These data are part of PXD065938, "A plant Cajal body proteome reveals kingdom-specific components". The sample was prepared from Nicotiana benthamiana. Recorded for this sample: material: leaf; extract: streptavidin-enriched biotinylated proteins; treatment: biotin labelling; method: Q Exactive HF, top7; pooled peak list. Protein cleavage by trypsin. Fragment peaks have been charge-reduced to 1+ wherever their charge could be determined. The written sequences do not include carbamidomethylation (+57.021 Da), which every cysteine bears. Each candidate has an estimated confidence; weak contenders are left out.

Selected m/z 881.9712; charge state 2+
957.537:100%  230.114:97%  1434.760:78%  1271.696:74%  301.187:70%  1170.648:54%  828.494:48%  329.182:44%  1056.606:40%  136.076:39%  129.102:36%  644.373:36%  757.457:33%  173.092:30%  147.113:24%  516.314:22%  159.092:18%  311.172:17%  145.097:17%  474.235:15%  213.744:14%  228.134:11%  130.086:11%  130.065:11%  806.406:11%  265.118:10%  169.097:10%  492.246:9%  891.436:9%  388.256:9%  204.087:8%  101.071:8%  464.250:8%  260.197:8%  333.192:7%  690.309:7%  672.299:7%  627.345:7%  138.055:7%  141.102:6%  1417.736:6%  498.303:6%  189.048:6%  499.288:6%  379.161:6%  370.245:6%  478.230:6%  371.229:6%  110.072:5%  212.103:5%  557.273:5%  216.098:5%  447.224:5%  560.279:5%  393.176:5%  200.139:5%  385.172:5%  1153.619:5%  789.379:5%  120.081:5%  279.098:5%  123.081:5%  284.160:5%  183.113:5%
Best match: TAGVYTNVEALQQQIK
Certainty: 0.99
Molecular formula: C77H127N21O26
Theoretical neutral mass: 1761.9261 Da
Mass error: +1.0 ppm
Bond coverage: 14 of 15
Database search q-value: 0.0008
Order not fixed by the main ion series: T1-A2
Ion assignments: 101.071 (imm(Q)); 129.102 (y1-H2O); 130.086 (y1-NH3); 136.076 (imm(Y)); 145.097 (a2); 147.113 (y1); 173.092 (b2); 212.103 (b3-H2O); 216.098 (int TN); 228.134 (int AGV); 230.114 (b3); 260.197 (y2); 265.118 (int YT); 301.187 (a4); 311.172 (b4-H2O); 329.182 (b4); 370.245 (y3-H2O); 371.229 (y3-NH3); 379.161 (int YTN); 388.256 (y3); 464.250 (a5); 474.235 (b5-H2O); 478.230 (int VYTN); 492.246 (b5); 498.303 (y4-H2O); 499.288 (y4-NH3); 516.314 (y4); 627.345 (y5-NH3); 644.373 (y5); 690.309 (b7-NH3); 757.457 (y6); 789.379 (b8-NH3); 806.406 (b8); 828.494 (y7); 957.537 (y8); 1056.606 (y9); 1153.619 (y10-NH3); 1170.648 (y10); 1271.696 (y11); 1417.736 (y12-NH3); 1434.760 (y12)